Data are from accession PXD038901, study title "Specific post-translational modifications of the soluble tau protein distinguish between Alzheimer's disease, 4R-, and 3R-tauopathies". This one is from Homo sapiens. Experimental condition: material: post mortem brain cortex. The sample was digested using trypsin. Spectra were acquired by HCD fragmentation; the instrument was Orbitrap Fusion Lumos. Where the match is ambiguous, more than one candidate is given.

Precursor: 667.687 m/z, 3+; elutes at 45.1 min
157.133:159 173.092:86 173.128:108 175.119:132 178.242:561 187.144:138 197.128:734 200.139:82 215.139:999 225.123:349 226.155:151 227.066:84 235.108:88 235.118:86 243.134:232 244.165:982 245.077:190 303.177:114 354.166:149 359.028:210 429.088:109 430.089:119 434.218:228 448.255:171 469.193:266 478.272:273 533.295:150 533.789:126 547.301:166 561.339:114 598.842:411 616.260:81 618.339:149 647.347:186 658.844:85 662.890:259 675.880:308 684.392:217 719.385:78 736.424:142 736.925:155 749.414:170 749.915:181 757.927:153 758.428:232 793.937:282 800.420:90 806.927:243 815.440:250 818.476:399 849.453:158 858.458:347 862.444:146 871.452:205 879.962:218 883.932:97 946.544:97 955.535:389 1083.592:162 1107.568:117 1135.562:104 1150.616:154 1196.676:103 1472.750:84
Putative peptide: ELEDFK(carb)LQHGSILGFPK (prob. 90%)
Bonds covered: 11 of 16
Neutral mass: 2000.039 Da
Assignments:
mz,ion
215.139,a2
244.165,y2
598.842,y11²⁺
818.476,y8
955.535,y9
225.123,b2-H2O
675.880,y12-NH3²⁺
478.272,y9²⁺
469.193,b4-H2O
815.440,y14²⁺
806.927,y14-NH3²⁺
243.134,b2
758.428,y13²⁺ iso1
879.962,y15²⁺
684.392,y12²⁺
871.452,y15-NH3²⁺
245.077,int ED
749.915,y13-NH3²⁺ iso1
448.255,y4
749.414,y13-NH3²⁺
1083.592,y10
757.927,y13²⁺
226.155,y2-H2O
533.295,y10-H2O²⁺
354.166,b3-H2O
533.789,y10-NH3²⁺
561.339,y5
1196.676,y11
227.066,int ED-H2O
616.260,b5-H2O